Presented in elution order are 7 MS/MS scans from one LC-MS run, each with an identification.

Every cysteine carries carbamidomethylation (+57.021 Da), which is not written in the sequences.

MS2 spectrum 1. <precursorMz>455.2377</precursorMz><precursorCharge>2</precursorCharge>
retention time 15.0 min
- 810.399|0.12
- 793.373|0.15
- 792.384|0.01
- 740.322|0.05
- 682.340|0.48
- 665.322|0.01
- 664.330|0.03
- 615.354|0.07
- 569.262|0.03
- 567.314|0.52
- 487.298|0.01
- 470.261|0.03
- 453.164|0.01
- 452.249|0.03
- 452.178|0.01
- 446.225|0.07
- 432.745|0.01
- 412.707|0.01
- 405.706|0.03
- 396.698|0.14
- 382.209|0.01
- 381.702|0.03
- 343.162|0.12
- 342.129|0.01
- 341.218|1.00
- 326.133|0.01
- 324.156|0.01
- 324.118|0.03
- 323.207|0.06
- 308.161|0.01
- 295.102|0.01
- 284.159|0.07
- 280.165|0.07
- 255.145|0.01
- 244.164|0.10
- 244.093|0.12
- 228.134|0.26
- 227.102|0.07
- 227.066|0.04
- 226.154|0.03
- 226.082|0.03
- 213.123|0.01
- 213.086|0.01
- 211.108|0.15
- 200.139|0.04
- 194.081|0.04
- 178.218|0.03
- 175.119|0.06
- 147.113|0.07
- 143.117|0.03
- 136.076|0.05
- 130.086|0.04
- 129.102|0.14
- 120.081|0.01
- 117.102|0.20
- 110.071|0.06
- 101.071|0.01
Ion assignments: 147.113 -> y1+ +K | 244.164 -> y2+ +P | 341.218 -> y3+ +P | 470.261 -> y4+ +E | 567.314 -> y5+ +P | 284.159 -> y5++ | 682.340 -> y6+ +D | 810.399 -> y7+ +Q | 405.706 -> y7++ | 228.134 -> b2+ +VQ | 343.162 -> b3+ +D | 569.262 -> b5+ +PE | 129.102 -> y1-H2O+ | 130.086 -> y1-NH3+ | 226.154 -> y2-H2O+ | 323.207 -> y3-H2O+ | 452.249 -> y4-H2O+ | 664.330 -> y6-H2O+ | 792.384 -> y7-H2O+ | 793.373 -> y7-NH3+ | 396.698 -> y7-H2O++ | 211.108 -> b2-NH3+ | 326.133 -> b3-NH3+ | 200.139 -> a2+ | 213.086 -> DP internal | 227.102 -> PE internal | 244.093 -> QD internal | 324.118 -> DPE-H2O internal | 324.156 -> PEP internal | 342.129 -> DPE internal | 101.071 -> immonium Q | 665.322 -> y6-H2O+ isotope
Possible identities:
1. VQDPEPPK (99%)
Theoretical neutral mass: 908.4603 Da; Backbone bonds with an ion: 7 of 7; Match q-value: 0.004; Termini: one end was not made by the enzyme

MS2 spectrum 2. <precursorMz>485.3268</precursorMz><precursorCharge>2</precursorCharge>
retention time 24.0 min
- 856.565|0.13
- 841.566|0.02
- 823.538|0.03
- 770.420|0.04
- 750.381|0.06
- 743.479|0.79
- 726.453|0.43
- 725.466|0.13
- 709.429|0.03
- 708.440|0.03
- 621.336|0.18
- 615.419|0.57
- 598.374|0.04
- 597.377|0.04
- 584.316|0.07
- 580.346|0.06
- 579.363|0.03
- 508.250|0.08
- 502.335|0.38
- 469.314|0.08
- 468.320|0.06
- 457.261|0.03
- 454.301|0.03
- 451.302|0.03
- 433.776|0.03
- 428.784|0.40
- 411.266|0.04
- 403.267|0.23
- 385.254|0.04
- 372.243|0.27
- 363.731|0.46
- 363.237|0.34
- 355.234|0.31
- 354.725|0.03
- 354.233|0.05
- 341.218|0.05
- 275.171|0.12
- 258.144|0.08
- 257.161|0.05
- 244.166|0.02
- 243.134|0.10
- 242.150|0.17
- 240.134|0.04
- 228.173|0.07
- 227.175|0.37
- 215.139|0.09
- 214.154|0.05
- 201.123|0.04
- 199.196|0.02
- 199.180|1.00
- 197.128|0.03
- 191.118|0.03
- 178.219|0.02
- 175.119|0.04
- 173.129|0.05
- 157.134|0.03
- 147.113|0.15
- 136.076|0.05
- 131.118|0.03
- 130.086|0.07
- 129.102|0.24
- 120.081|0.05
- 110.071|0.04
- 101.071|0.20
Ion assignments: 147.113 -> y1+ +K | 275.171 -> y2+ +Q | 403.267 -> y3+ +K | 502.335 -> y4+ +V | 615.419 -> y5+ +I | 743.479 -> y6+ +Q | 372.243 -> y6++ | 856.565 -> y7+ +L | 428.784 -> y7++ | 227.175 -> b2+ +LL | 355.234 -> b3+ +Q | 468.320 -> b4+ +I | 823.538 -> b7+ +VKQ | 129.102 -> y1-H2O+ | 130.086 -> y1-NH3+ | 257.161 -> y2-H2O+ | 258.144 -> y2-NH3+ | 385.254 -> y3-H2O+ | 726.453 -> y6-NH3+ | 363.731 -> y6-NH3++ | 199.180 -> a2+ | 214.154 -> LQ-CO internal | 228.173 -> VK internal | 242.150 -> LQ internal | 341.218 -> QIV internal | 454.301 -> LQIV internal | 469.314 -> QIVK internal | 101.071 -> immonium Q
Possible identities:
1. LLQIVKQK (99%)
Theoretical neutral mass: 968.6383 Da; Backbone bonds with an ion: 7 of 7; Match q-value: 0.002; Termini: one end was not made by the enzyme

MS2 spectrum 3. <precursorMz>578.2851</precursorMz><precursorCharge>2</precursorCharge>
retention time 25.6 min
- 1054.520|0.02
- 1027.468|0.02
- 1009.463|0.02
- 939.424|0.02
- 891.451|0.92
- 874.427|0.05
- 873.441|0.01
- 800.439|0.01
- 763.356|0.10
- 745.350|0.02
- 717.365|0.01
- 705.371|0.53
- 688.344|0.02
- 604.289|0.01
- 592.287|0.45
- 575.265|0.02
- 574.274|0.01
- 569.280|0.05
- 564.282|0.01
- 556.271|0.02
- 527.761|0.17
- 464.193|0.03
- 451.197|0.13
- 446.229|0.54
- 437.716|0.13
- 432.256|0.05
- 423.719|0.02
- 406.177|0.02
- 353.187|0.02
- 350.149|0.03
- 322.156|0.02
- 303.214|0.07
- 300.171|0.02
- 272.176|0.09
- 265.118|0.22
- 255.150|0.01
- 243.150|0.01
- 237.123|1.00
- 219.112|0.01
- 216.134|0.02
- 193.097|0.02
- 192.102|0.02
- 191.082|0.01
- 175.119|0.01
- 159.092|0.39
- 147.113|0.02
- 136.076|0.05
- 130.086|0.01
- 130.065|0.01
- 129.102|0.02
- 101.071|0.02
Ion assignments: 147.113 -> y1+ +K | 303.214 -> y2+ +R | 432.256 -> y3+ +E | 592.287 -> y4+ +C | 705.371 -> y5+ +I | 353.187 -> y5++ | 891.451 -> y6+ +W | 446.229 -> y6++ | 1054.520 -> y7+ +Y | 527.761 -> y7++ | 265.118 -> b2+ +TY | 451.197 -> b3+ +W | 564.282 -> b4+ +I | 1009.463 -> b7+ +CER | 129.102 -> y1-H2O+ | 130.086 -> y1-NH3+ | 574.274 -> y4-H2O+ | 575.265 -> y4-NH3+ | 688.344 -> y5-NH3+ | 873.441 -> y6-H2O+ | 874.427 -> y6-NH3+ | 437.716 -> y6-NH3++ | 237.123 -> a2+ | 569.280 -> precursor-H2O++ | 272.176 -> WI-CO internal | 300.171 -> WI internal | 322.156 -> YW-CO internal | 350.149 -> YW internal | 136.076 -> immonium Y | 159.092 -> immonium W
Possible identities:
1. TYWICERK (99%)
Theoretical neutral mass: 1154.5543 Da; Backbone bonds with an ion: 7 of 7; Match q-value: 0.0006; Termini: one end was not made by the enzyme

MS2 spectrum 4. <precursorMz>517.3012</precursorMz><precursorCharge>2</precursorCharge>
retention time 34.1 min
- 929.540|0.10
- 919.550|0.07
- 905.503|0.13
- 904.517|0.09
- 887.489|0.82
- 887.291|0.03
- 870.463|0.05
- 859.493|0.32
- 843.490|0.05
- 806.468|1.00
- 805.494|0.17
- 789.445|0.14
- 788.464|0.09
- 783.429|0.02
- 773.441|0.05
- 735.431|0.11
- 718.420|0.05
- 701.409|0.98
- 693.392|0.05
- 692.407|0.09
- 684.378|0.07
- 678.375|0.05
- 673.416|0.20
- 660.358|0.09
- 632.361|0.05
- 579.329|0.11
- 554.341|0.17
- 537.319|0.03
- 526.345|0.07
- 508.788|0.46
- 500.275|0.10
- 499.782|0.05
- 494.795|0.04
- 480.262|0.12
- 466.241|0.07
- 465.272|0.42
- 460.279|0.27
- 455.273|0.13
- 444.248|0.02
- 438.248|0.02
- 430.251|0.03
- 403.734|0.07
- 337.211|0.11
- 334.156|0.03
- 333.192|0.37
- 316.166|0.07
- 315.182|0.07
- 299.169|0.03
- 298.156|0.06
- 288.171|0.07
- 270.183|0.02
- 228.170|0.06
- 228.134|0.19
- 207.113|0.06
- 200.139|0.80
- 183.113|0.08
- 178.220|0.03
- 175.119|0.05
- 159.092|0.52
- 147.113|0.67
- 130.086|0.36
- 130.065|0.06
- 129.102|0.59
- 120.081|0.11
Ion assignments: 147.113 -> y1+ +K | 333.192 -> y2+ +W | 480.262 -> y3+ +F | 579.329 -> y4+ +V | 735.431 -> y5+ +R | 806.468 -> y6+ +A | 403.734 -> y6++ | 919.550 -> y7+ +L | 460.279 -> y7++ | 228.134 -> b2+ +NL | 299.169 -> b3+ +A | 455.273 -> b4+ +R | 554.341 -> b5+ +V | 701.409 -> b6+ +F | 887.489 -> b7+ +W | 444.248 -> b7++ | 129.102 -> y1-H2O+ | 130.086 -> y1-NH3+ | 315.182 -> y2-H2O+ | 316.166 -> y2-NH3+ | 789.445 -> y6-NH3+ | 438.248 -> b4-NH3+ | 537.319 -> b5-NH3+ | 684.378 -> b6-NH3+ | 870.463 -> b7-NH3+ | 200.139 -> a2+ | 526.345 -> a5+ | 673.416 -> a6+ | 859.493 -> a7+ | 508.788 -> precursor-NH3++ | 334.156 -> FW internal | 120.081 -> immonium F | 159.092 -> immonium W
Possible identities:
1. NLARVFWK (99%)
Theoretical neutral mass: 1032.5869 Da; Backbone bonds with an ion: 7 of 7; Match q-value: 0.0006; Termini: one end was not made by the enzyme

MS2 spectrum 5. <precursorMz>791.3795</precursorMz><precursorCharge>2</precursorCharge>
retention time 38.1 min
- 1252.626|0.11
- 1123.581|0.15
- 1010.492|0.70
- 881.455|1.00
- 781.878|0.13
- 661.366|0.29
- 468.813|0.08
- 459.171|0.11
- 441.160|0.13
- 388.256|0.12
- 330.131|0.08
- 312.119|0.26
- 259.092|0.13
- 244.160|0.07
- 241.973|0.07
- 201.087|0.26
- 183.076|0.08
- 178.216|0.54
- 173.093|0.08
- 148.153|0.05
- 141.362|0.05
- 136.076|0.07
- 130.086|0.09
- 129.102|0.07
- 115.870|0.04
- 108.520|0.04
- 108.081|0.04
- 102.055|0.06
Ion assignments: 388.256 -> y3+ +QLK | 661.366 -> y5+ +CI | 881.455 -> y7+ +GY | 1010.492 -> y8+ +E | 1123.581 -> y9+ +L | 1252.626 -> y10+ +E | 201.087 -> b2+ +EA | 330.131 -> b3+ +E | 459.171 -> b4+ +E | 129.102 -> y1-H2O+ | 130.086 -> y1-NH3+ | 183.076 -> b2-H2O+ | 312.119 -> b3-H2O+ | 441.160 -> b4-H2O+ | 102.055 -> a1+ | 173.093 -> a2+ | 259.092 -> EE internal | 136.076 -> immonium Y
Possible identities:
1. EAEELEGYCIQLK (99%)
Theoretical neutral mass: 1580.7392 Da; Backbone bonds with an ion: 7 of 12; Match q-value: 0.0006; Termini: one end was not made by the enzyme

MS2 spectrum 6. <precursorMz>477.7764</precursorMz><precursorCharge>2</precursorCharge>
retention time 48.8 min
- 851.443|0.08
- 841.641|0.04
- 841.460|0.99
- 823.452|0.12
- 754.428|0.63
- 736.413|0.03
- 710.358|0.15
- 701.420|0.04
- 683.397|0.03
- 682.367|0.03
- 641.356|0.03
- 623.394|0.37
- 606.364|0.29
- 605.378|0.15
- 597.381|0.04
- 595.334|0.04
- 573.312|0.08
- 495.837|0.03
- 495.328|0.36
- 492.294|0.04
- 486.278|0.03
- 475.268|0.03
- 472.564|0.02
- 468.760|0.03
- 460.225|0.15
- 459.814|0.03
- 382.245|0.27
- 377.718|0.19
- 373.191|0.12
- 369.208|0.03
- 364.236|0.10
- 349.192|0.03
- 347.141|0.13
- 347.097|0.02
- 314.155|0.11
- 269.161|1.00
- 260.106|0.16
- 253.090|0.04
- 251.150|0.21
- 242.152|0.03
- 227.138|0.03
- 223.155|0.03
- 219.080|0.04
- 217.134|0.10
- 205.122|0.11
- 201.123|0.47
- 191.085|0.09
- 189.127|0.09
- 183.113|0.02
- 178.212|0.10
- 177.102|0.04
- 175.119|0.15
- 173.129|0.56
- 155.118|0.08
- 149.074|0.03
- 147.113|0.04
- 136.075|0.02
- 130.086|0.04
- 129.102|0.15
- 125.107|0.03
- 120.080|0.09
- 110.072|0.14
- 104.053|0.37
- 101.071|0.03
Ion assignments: 269.161 -> y2+ +HL | 382.245 -> y3+ +L | 495.328 -> y4+ +I | 623.394 -> y5+ +Q | 754.428 -> y6+ +M | 377.718 -> y6++ | 841.460 -> y7+ +S | 201.123 -> b2+ +LS | 460.225 -> b4+ +MQ | 573.312 -> b5+ +I | 823.452 -> b7+ +LH | 251.150 -> y2-H2O+ | 364.236 -> y3-H2O+ | 606.364 -> y5-NH3+ | 369.208 -> y6-NH3++ | 183.113 -> b2-H2O+ | 314.155 -> b3-H2O+ | 173.129 -> a2+ | 191.085 -> SM-CO internal | 219.080 -> SM internal | 242.152 -> QI internal | 260.106 -> MQ internal | 347.141 -> SMQ internal | 373.191 -> MQI internal | 486.278 -> MQIL internal | 492.294 -> QILH internal | 101.071 -> immonium Q | 104.053 -> immonium M | 110.072 -> immonium H
Possible identities:
1. LSMQILHL (99%)
Theoretical neutral mass: 953.5368 Da; Backbone bonds with an ion: 7 of 7; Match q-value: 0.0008; Termini: one end was not made by the enzyme

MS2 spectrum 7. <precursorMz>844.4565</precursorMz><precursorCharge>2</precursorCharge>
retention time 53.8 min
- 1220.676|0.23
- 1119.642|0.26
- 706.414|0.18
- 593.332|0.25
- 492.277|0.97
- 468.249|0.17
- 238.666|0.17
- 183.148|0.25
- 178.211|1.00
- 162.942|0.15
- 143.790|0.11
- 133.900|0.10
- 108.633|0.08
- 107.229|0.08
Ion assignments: 492.277 -> y4+ | 593.332 -> y5+ +T | 706.414 -> y6+ +L | 1119.642 -> y9+ +WNI | 1220.676 -> y10+ +T | 468.249 -> b4+ | 183.148 -> a2+
Possible identities:
1. PLEQTWNILTPFTK (90%)
Theoretical neutral mass: 1686.8981 Da; Backbone bonds with an ion: 5 of 13; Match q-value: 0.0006

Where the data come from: Synthetic tryptic peptide pools, 1 h LC gradient, Orbitrap Fusion Lumos, DDA with HCD, ion trap CID, ETD fragmentation methods. Sample conditions: run type: standard; material: synthetic tryptic peptide pool. Fragmentation mode: HCD. Sample: chemically synthesised peptides.